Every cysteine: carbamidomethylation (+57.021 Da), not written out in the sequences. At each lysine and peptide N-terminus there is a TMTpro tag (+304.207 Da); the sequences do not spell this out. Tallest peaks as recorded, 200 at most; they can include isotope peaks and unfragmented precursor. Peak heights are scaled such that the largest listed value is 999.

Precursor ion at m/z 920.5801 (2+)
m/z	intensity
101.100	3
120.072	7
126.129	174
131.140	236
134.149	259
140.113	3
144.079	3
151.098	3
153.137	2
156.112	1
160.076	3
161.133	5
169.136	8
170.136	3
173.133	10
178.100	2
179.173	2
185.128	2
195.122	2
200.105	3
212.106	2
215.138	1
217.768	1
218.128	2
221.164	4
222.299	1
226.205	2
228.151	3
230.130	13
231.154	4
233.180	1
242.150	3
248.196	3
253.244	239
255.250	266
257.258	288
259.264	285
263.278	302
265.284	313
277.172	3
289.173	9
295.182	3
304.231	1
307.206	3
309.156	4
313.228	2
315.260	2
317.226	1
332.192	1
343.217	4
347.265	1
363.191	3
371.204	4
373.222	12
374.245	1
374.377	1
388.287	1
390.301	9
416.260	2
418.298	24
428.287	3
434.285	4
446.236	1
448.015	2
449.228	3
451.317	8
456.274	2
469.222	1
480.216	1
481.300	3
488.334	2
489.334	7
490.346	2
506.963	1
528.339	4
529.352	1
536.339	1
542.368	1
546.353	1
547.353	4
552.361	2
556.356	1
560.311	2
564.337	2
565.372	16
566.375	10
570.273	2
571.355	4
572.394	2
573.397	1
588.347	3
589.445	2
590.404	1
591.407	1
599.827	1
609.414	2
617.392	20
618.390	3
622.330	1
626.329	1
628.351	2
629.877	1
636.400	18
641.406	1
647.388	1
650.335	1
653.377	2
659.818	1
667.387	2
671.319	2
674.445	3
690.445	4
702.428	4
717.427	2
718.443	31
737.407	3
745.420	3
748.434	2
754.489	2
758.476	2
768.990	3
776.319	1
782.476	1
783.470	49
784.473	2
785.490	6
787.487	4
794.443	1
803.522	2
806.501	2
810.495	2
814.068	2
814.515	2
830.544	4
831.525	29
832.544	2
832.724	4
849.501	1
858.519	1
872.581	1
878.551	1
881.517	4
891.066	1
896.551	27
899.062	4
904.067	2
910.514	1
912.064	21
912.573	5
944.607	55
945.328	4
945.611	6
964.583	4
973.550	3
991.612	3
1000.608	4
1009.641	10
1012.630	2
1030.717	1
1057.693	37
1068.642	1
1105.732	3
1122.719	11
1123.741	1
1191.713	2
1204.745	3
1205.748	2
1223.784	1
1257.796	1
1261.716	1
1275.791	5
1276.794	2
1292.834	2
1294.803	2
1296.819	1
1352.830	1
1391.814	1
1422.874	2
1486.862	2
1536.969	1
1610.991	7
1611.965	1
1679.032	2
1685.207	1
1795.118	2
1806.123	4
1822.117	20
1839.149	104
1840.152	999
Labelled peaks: 451.317 [y(1)], 636.400 [y(3)], 783.470 [y(4)], 896.551 [y(5)], 1009.641 [y(6)], 1122.719 [y(7)], 1294.803 [y(9)], 1422.874 [y(11)], 418.298 [b(1)], 489.334 [b(2)], 546.353 [b(3)], 617.392 [b(4)], 718.443 [b(5)], 831.525 [b(6)], 944.607 [b(7)], 1057.693 [b(8)], 1275.791 [b(10)], 547.353 [y(2)-H2O], 618.390 [y(3)-H2O], 1257.796 [b(10)-H2O], 390.301 [a(1)], 690.445 [a(5)], 912.064 [parent-NH3^2+], 1840.152 [parent], 126.129 [reporter ion], 131.140 [reporter ion], 134.149 [reporter ion], 784.473 [y(4) isotope], 912.573 [parent-NH3^2+ isotope], 945.611 [b(7) isotope], 1276.794 [b(10) isotope]
Best candidate: LAGATLLIFANK
Conf.: strong
Formula: C74[13C]14H148N16[15N]4O21
Monoisotopic mass: 1839.1479 Da
Backbone bonds with an ion: 11 of 11
Precursor neutral mass: 1839.146 Da
Residues the ladder does not order: none

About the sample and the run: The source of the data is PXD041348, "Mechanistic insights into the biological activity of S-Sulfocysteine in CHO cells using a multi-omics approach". In terms of species, the sample is from Cricetulus griseus. Sample details: run type: fraction series; strain: CHO-K1 GS; material: cells; extract: tryptic peptides, high pH reversed-phase fraction; fraction: fraction 4. Digestion enzyme: trypsin. Spectra were acquired on timsTOF Pro.